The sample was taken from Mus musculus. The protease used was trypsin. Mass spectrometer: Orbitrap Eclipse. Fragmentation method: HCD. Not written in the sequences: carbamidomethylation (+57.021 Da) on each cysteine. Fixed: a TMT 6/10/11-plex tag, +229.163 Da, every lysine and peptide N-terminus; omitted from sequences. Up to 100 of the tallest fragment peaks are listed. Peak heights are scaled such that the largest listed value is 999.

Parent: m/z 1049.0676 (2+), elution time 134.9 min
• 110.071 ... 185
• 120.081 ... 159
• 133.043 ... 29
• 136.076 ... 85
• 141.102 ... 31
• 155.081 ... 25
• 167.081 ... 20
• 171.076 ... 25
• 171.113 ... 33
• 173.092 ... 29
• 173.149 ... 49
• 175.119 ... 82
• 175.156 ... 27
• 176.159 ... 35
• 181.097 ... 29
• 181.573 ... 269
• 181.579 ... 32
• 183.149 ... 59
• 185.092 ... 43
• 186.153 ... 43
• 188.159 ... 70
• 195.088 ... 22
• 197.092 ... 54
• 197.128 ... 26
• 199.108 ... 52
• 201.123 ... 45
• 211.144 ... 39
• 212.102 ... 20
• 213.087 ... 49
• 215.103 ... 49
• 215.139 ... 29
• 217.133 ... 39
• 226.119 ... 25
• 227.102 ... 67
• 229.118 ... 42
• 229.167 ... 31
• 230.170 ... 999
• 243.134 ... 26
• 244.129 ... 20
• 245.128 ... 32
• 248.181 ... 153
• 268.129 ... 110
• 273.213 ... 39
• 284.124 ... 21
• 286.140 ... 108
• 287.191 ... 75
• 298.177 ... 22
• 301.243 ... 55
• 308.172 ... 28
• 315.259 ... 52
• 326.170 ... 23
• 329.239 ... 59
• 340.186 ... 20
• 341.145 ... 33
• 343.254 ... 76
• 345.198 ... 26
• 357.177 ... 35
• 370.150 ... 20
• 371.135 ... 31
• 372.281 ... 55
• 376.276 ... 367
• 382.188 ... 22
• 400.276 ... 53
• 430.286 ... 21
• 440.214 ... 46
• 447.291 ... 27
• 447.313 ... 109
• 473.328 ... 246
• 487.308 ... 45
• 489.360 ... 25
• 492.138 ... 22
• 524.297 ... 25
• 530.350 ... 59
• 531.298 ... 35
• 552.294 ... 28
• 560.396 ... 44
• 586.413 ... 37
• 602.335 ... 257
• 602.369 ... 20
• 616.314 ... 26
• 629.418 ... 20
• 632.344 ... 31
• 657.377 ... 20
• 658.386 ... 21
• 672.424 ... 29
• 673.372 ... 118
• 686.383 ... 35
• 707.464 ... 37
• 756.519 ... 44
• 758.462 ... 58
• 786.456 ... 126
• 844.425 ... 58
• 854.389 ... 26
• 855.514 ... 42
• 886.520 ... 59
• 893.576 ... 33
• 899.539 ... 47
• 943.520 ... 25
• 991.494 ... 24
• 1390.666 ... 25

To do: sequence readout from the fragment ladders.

The precursor ion (m/z 1049.0676, charge 2+) has a neutral mass of 2096.121 Da.

y ions, from the C-terminus, starting at water plus a proton (19.018):
y1 376.276: +357.258 = K(+229.16)
y2 447.313: +71.037 = A
y3 560.396: +113.083 = L/I
y4 707.464: +147.068 = F
Taking the last y ion from MH+ leaves 1389.66 = unidentified residues

b series from the N-terminal end, starting value H+ (1.007):
b1 287.191: +286.184 = G with the terminal +229.16
b2 400.276: +113.085 = L/I
b3 487.308: +87.032 = S
b4 602.335: +115.027 = D
b5 673.372: +71.037 = A
b6 786.456: +113.084 = L/I
b7 899.539: +113.083 = L/I
b 1390.666: +491.127 = unidentified residues

Combined: GLSDALL<491.127>FLAK. These steps give only the mass of each gap. Read L as L or I.

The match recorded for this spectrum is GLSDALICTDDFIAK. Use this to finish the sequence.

The gap of 491.127 is C[+57.0215]TDD, calculated 491.132.
Whole peptide: calculated 2096.123 Da, measured 2096.121.

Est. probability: 99%
Peaks accounted for: 376.276 y(1); 447.313 y(2); 560.396 y(3); 707.464 y(4); 287.191 b(1); 400.276 b(2); 487.308 b(3); 602.335 b(4); 673.372 b(5); 786.456 b(6); 899.539 b(7); 1390.666 b(11); 430.286 y(2)-NH3; 372.281 a(2); 758.462 a(6); 492.138 int(CTDD); 120.081 imm F; 133.043 imm C(cam); 230.170 intact tag